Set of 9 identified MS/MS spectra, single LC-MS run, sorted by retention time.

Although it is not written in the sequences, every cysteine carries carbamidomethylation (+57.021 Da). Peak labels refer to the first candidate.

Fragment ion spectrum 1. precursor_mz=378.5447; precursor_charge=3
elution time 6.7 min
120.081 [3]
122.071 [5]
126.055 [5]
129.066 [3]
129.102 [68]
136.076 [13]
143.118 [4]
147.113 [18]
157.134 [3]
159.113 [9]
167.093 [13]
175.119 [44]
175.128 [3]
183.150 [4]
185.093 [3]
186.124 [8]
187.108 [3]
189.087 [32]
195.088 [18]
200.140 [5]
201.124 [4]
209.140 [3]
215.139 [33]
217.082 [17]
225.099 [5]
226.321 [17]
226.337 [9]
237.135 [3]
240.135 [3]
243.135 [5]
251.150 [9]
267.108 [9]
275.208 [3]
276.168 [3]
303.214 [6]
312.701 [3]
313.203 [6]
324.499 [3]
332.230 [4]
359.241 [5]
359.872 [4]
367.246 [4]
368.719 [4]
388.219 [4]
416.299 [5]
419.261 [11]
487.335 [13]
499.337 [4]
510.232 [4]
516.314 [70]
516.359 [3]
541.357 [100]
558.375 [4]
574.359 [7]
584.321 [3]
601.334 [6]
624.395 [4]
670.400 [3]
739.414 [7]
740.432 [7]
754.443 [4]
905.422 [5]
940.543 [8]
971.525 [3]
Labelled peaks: y1-H2O (129.102); y1 (147.113); a2 (167.093); b2 (195.088); y3-NH3²⁺ (200.140); y2 (303.214); y5²⁺ (312.701); y3 (416.299); y4 (487.335); b5 (510.232); y5 (624.395)
Possible identities:
  GHSVEHALRK | 90%
Monoisotopic mass: 1132.6101 Da
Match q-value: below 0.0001
Measured neutral mass: 1132.612 Da

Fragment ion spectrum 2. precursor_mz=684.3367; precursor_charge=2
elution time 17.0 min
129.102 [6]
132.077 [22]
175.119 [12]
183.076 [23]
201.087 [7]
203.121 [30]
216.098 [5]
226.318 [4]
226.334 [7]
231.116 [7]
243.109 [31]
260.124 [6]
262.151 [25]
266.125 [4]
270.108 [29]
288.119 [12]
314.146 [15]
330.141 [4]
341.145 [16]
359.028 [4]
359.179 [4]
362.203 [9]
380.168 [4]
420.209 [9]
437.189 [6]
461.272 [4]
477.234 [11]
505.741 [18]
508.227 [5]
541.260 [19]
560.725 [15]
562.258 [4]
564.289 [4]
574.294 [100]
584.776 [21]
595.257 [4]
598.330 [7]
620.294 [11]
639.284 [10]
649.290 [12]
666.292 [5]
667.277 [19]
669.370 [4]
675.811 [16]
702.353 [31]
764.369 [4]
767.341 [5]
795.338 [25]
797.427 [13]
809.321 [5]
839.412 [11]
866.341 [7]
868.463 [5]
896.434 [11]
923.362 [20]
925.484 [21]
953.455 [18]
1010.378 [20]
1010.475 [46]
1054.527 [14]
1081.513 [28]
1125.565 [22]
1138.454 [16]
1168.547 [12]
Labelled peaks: y1-H2O (129.102); b2 (243.109); b3 (314.146); y4 (362.203); y5 (461.272); y6 (598.330); y7 (669.370); y9 (797.427); y10 (868.463); y11 (925.484); y12 (1054.527); y13 (1125.565)
Possible identities:
  NQAEGAGAAHVSAGK | 99%
Monoisotopic mass: 1366.6589 Da
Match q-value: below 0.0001
Measured neutral mass: 1366.659 Da
Probable second peptide in the scan: MVQSGGCSANDSR (2+, m/z 684.79): y1 (175.119); b2 (231.116); y2 (262.151); y5 (562.258); y6 (649.290); y7 (809.321); y8 (866.341); y9 (923.362); y11 (1138.454)

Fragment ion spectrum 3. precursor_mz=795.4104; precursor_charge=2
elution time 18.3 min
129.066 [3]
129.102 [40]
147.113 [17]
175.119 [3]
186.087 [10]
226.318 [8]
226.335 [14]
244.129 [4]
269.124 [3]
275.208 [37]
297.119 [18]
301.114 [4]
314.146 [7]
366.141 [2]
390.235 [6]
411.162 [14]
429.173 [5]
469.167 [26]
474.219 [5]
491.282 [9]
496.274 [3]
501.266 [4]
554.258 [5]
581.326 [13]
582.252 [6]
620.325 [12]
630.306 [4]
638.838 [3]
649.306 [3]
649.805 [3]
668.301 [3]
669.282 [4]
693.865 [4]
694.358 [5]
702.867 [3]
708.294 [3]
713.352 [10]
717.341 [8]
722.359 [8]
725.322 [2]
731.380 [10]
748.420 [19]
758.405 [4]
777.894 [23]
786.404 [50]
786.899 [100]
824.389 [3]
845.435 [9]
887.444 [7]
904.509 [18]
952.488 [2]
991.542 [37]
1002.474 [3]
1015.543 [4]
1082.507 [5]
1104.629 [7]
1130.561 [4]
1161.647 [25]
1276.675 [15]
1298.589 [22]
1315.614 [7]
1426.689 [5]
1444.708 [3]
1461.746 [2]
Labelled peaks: y1-H2O (129.102); y1 (147.113); b2 (186.087); internal DK (244.129); y2 (275.208); b3-NH3 (297.119); internal GQD (301.114); b3 (314.146); y3 (390.235); b4-H2O (411.162); b4 (429.173); b5-NH3 (469.167); internal KETD (474.219); y4 (491.282); y9²⁺ (496.274); y11²⁺ (581.326); b6-NH3 (582.252); y5 (620.325); y12²⁺ (638.838); b13-H2O²⁺ (649.306); b13-H2O²⁺+i (649.805); b7-H2O (668.301); b7-NH3 (669.282); y13-H2O²⁺ (693.865); y13-NH3²⁺ (694.358); y13²⁺ (702.867); b14-H2O²⁺ (713.352); b14²⁺ (722.359); b8-H2O (725.322); y14²⁺ (731.380); y6 (748.420); p-H2O²⁺ (786.404); p-NH3²⁺ (786.899); b9-H2O (824.389); y8 (904.509); b10-H2O (952.488); y9 (991.542); b11-NH3 (1082.507); y10 (1104.629); y11 (1161.647); y12 (1276.675); b13-NH3 (1298.589); b13 (1315.614); b14-NH3 (1426.689); y14 (1461.746)
Possible identities:
  QGQDGLSGVKETDKK | 99%
Monoisotopic mass: 1588.8057 Da
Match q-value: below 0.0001
Measured neutral mass: 1588.806 Da

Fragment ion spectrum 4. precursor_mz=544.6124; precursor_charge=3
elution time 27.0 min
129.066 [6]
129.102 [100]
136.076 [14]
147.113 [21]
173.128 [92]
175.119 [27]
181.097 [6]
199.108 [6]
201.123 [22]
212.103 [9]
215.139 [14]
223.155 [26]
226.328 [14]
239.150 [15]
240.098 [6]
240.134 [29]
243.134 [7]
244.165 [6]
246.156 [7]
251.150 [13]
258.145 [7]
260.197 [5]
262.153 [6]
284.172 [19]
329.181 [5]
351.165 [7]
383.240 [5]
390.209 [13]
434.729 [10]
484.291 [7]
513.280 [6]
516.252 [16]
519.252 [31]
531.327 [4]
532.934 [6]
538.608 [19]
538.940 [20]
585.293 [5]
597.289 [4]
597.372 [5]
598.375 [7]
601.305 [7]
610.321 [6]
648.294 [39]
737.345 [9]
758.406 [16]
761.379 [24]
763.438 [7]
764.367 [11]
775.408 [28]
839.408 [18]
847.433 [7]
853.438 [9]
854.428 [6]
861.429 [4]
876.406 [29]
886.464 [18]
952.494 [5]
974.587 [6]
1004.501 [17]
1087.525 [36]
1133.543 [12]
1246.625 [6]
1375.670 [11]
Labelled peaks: y1 (175.119); b2-H2O (239.150); b2-NH3 (240.134); y2 (262.153); y3 (390.209); y4 (519.252); p-H2O³⁺ (538.608); p-NH3³⁺ (538.940); b5-H2O (610.321); y5 (648.294); y6 (761.379); b7-H2O (853.438); b7-NH3 (854.428); y7 (876.406); y8 (1004.501); y9 (1133.543); y10 (1246.625); y11 (1375.670)
Possible identities:
  QKEIEKDLEEQSR | 99%
Monoisotopic mass: 1630.8162 Da
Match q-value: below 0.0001
Measured neutral mass: 1630.815 Da

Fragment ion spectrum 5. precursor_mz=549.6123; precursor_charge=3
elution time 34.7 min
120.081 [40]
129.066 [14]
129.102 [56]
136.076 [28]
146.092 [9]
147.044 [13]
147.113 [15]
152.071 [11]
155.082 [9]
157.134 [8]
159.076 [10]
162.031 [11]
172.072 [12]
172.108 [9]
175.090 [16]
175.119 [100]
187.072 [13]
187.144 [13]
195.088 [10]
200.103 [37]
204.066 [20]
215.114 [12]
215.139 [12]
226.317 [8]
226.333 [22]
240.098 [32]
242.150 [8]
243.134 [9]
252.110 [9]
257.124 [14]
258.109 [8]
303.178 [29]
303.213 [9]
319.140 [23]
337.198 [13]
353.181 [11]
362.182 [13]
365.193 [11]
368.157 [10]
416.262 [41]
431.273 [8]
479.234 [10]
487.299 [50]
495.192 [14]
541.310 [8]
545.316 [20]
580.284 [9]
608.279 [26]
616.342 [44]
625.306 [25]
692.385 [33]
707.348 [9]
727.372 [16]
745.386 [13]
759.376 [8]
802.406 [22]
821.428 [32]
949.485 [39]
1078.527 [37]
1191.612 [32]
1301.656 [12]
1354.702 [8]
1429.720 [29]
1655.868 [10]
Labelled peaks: F immonium (120.081); a2 (172.108); y1 (175.119); b2 (200.103); y2 (303.213); y3 (431.273); y4 (545.316); y5 (692.385); y6 (821.428); y7 (949.485); y8 (1078.527); y9 (1191.612); y10-H2O (1301.656); y11-H2O (1429.720)
Possible identities:
  AQQQLEQEFNQKR | 99%
Monoisotopic mass: 1645.8172 Da
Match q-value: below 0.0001
Measured neutral mass: 1645.815 Da

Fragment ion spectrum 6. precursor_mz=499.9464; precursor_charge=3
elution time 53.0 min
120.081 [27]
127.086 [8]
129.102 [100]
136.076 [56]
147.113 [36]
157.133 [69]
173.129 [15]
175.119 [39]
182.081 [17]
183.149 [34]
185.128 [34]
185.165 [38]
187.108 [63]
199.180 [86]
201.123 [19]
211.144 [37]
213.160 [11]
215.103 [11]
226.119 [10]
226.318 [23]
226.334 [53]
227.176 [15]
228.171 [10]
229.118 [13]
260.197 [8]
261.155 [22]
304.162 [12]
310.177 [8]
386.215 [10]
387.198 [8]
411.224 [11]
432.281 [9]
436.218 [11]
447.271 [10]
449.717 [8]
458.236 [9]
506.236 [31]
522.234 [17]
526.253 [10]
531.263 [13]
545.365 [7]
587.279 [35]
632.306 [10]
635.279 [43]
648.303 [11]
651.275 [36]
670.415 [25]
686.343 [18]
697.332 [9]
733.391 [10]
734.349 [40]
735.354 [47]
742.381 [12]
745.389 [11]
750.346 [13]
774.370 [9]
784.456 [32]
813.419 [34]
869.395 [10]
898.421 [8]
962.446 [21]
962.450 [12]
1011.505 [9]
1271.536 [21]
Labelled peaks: y1-H2O (129.102); Y immonium (136.076); y1 (147.113); a2 (199.180); b2 (227.176); y2 (261.155); y8²⁺ (531.263); y5 (697.332); y7 (962.450)
Possible identities:
  LLPLVHQCYLNK | 99%
Monoisotopic mass: 1496.8174 Da
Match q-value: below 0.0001
Measured neutral mass: 1496.817 Da
Probable second peptide in the scan: VKEGM(+15.99)SIVEAMER (3+, m/z 498.91): y1 (175.119); b2 (228.171); y2 (304.162); y4 (506.236); y5 (635.279); b6 (648.303); y6 (734.349)

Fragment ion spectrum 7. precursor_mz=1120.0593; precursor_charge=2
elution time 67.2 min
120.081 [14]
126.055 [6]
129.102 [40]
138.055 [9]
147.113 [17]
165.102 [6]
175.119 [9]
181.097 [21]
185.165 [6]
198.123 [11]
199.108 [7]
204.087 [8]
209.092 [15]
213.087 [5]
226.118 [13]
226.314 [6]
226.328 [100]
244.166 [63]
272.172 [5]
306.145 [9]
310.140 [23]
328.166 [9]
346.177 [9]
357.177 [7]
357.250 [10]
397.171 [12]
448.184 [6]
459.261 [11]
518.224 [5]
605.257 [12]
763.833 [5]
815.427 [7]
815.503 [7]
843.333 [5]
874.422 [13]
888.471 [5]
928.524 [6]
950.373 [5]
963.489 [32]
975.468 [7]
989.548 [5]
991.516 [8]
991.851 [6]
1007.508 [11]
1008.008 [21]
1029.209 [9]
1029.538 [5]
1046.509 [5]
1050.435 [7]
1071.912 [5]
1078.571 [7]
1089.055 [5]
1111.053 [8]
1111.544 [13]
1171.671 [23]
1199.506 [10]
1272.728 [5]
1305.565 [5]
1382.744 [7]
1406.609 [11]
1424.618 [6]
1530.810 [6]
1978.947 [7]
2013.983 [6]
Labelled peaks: F immonium (120.081); y1-H2O (129.102); y1 (147.113); a2 (198.123); b2-NH3 (209.092); b2 (226.118); y2 (244.166); b3-NH3 (306.145); internal PPD (310.140); internal PTF-H2O (328.166); internal PTF (346.177); internal TPSA (357.177); y3 (357.250); internal PPDS (397.171); internal PTFI (459.261); b5-NH3 (518.224); b6-NH3 (605.257); y7 (815.503); b9-NH3 (950.373); y19²⁺ (1007.508); y19²⁺+i (1008.008); b10-H2O (1050.435); p-H2O²⁺ (1111.053); p-NH3²⁺ (1111.544); y11 (1171.671); y12 (1272.728); b13-H2O (1305.565); b14-H2O (1406.609); b14 (1424.618); y14 (1530.810)
Possible identities:
  QPPPDSSEETPSATPTFIIPK | 90%
Monoisotopic mass: 2238.1056 Da
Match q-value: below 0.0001
Measured neutral mass: 2238.104 Da

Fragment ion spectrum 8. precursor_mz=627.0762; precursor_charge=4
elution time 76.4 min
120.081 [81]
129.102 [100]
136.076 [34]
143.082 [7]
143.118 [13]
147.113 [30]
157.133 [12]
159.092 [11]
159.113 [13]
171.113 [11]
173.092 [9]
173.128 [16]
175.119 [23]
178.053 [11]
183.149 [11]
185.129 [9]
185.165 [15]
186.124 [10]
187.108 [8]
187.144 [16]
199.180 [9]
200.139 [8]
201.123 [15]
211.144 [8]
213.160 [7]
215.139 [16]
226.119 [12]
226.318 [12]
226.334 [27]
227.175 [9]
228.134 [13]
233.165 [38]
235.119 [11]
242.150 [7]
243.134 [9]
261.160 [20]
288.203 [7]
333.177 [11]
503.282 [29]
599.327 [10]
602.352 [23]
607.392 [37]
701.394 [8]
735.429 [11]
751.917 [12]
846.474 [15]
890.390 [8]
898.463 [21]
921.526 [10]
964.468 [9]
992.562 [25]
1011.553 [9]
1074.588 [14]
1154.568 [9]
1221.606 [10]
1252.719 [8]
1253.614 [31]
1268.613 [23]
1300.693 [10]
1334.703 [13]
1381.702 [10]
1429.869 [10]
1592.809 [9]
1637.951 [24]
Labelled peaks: y1-H2O (129.102); y1 (147.113); y3 (333.177); y5 (503.282); y6 (602.352); y14²⁺ (701.394); y15²⁺ (751.917); y8 (846.474); b8 (890.390); y10 (1074.588)
Possible identities:
  QMKNDMAALTAAGKEVMIVGIGEK | 90%
Monoisotopic mass: 2504.2801 Da
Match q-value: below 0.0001
Measured neutral mass: 2504.276 Da

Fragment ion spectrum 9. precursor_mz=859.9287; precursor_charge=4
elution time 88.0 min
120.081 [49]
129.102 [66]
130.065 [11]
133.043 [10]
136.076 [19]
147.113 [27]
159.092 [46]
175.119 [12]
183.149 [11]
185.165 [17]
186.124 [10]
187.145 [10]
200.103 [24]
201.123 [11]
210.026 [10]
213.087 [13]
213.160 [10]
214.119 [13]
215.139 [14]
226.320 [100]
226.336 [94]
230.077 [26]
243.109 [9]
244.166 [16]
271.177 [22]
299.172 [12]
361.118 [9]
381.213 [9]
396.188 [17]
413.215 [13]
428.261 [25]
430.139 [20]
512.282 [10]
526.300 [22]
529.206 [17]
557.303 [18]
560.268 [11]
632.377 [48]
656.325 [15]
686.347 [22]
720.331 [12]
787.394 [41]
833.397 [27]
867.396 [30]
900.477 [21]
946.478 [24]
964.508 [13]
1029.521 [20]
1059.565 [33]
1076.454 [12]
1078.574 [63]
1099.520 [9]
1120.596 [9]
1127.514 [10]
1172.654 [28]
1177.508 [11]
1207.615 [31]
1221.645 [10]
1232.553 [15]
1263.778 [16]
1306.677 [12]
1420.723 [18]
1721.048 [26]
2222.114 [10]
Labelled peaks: F immonium (120.081); W immonium (159.092); y1 (175.119); a2 (183.149); internal VGG (214.119); y4 (428.261); y5 (557.303); b6 (656.325); y6 (686.347); y7 (787.394); y8 (900.477); y9 (1029.521); b21 (2222.114)
Possible identities:
  IPSKDDPKELPDPFNDLSVGGWEITEEPVGR | 90%
Monoisotopic mass: 3435.6834 Da
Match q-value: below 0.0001
Measured neutral mass: 3435.686 Da

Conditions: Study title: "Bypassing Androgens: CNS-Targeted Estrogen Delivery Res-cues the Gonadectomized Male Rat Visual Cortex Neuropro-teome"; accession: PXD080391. organism=Rattus norvegicus. Experimental condition: strain: Brown Norway; material: visual cortex; treatment: orchiectomy. The proteins had been digested by trypsin. Spectra from Orbitrap Exploris 480.